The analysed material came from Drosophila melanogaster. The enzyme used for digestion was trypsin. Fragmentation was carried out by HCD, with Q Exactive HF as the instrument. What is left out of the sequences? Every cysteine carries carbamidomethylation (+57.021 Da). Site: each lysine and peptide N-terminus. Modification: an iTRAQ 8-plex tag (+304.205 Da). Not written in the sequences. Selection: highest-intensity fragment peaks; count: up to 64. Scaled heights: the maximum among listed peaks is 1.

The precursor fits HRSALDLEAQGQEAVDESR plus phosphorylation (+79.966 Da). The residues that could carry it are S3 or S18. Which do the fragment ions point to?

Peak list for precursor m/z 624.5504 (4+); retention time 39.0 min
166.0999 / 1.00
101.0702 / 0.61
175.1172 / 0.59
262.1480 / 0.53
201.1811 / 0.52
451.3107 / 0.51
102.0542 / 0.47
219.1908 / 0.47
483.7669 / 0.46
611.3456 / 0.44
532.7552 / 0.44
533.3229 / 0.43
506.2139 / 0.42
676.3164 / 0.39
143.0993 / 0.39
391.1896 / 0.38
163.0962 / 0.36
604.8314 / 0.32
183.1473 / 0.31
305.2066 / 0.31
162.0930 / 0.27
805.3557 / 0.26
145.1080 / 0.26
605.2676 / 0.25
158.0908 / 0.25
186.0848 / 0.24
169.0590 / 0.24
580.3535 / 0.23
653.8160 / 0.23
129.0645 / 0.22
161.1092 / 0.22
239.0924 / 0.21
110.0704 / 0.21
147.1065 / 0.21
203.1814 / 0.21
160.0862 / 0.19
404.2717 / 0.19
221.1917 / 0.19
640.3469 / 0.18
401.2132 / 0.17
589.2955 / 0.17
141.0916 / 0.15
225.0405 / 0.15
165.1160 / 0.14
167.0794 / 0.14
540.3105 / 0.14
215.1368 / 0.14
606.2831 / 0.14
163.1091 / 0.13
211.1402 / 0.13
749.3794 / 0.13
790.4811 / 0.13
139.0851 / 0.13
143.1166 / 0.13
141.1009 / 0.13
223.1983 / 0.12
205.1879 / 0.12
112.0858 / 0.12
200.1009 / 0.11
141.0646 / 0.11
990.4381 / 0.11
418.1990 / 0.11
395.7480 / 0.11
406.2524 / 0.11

Modification at S3 explains y2 at 262.1480, y4 at 506.2139 and b6²⁺ at 532.7552; modification at S18 does not. The peptide is HRS[Phospho]ALDLEAQGQEAVDESR; the site is S3.

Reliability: 99%
Assigned peaks: Imm-Q 101.07, Imm-E 102.05, Imm-H 110.07, Imm-R-NH3 112.09, y1-NH3 158.09, y1 175.12, y2 262.15, intact tag 305.21, y3 391.19, b6-H3PO4²⁺ 483.77, y4 506.21, b6²⁺ 532.76, b7-H3PO4²⁺ 540.31, b2-H2O 580.35, b7²⁺ 589.30, b8-H3PO4²⁺ 604.83, b9-H3PO4²⁺ 640.35, b8²⁺ 653.82, y6 676.32, y7 805.36, y9 990.44